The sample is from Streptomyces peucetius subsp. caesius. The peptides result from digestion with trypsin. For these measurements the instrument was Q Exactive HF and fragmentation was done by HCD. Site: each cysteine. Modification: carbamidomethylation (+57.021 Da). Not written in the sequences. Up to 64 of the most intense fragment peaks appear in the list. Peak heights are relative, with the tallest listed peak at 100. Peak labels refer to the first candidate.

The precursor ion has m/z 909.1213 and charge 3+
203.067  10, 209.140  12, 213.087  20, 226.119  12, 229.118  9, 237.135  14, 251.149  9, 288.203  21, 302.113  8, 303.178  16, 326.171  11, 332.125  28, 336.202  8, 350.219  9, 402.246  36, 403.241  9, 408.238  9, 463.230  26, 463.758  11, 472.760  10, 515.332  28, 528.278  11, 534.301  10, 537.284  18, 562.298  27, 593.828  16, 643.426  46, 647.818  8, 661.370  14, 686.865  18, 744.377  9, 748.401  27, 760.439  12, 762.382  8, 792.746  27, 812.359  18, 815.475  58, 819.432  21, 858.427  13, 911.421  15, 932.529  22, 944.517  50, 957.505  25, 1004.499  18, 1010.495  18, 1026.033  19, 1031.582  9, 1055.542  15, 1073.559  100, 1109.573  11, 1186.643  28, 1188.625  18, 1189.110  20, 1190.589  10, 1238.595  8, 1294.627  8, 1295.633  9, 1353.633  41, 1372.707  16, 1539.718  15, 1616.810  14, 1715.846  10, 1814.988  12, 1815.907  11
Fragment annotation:
- 303.18: y2
- 402.25: y3
- 515.33: y4
- 643.43: y5
- 815.48: y7
- 408.24: y7^2+
- 944.52: y8
- 472.76: y8^2+
- 1073.56: y9
- 537.28: y9^2+
- 1186.64: y10
- 593.83: y10^2+
- 1372.71: y11
- 686.87: y11^2+
- 744.38: y12^2+
- 1616.81: y13
- 1715.85: y14
- 858.43: y14^2+
- 957.51: y16^2+
- 1026.03: y17^2+
- 1188.63: y20^2+
- 792.75: y20^3+
- 203.07: b2
- 812.36: b7
- 911.42: b8
- 1010.50: b9
- 1109.57: b10
- 1238.60: b11
- 1353.63: b12
- 1539.72: b13
- 463.76: y8-H2O^2+
- 1055.54: y9-H2O
- 528.28: y9-H2O^2+
- 332.13: b3-H2O
- 209.14: int HV-CO
- 213.09: int PD
- 229.12: int DL
- 237.14: int HV
- 251.15: int LH
- 302.11: int DW
- 326.17: int PDL
- 336.20: int HVV
- 350.22: int LHV
- 463.23: int PDLH
- 562.30: int PDLHV
- 661.37: int PDLHVV
Potential peptides:
* DSFPDLHVVVEDWIEEGDKIVQR - very strong
Mods: none
Chemical formula: C122H185N31O40
Backbone bonds with an ion: 17 of 22
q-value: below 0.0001
Order taken from the database: D1-S2, P4-L6, G17-D18, Q22-R23